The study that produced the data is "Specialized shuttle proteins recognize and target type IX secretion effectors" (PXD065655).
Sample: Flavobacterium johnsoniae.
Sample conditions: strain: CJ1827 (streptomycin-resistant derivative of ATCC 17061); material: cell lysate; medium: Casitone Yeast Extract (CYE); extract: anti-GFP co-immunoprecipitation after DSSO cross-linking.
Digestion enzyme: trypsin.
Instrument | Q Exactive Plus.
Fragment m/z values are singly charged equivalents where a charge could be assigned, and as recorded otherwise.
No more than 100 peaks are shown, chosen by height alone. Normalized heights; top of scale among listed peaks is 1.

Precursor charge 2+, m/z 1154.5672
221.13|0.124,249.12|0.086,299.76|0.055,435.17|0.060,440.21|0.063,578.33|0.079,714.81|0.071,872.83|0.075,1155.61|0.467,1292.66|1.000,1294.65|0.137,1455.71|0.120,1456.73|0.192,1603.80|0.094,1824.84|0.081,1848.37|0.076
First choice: TFQTLDFYPINENFFVNAK 0.60; alternatively something unlisted 0.40
What each peak is: 221.13 a2, 249.12 b2, 578.33 y5, 1292.66 y11, 1455.71 y12